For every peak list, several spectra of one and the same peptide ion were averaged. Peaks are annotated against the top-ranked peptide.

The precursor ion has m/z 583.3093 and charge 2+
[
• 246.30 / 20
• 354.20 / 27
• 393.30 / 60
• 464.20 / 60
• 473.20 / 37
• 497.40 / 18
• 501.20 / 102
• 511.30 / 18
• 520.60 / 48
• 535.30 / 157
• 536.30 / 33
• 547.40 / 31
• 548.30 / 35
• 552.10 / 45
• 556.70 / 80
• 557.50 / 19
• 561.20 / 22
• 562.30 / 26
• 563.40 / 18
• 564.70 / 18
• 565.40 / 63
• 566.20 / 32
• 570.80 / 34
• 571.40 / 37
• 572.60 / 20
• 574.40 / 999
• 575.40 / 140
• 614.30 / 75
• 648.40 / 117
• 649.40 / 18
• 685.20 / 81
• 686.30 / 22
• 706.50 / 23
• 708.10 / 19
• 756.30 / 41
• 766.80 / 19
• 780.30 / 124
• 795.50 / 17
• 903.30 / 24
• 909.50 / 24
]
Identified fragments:
246.30,y(2)
354.20,b(3)-NH3
393.30,y(3)
464.20,y(4)
501.20,b(4)-NH3
535.30,y(5)
536.30,y(5) isotope
574.40,precursor-H2O^2+
614.30,b(5)-NH3
648.40,y(6)
649.40,y(6) isotope
685.20,b(6)-NH3
686.30,b(6)-NH3 isotope
756.30,b(7)-NH3
909.50,y(8)
ID: QQNFIAAFAR
Est. probability: 99%
Formula: C53H80N16O14; Calculated monoisotopic mass: 1164.6040 Da; Protein match: Probable T-complex protein 1 subunit eta (cct7, P87153); Location: 436-445; Organism: Schizosaccharomyces pombe; Residues the ladder does not order: N3-F4, A9-R10

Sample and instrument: Taxonomy: Schizosaccharomyces pombe. MS/MS fragmentation: CID. Fragment tolerance: 0.5 m/z.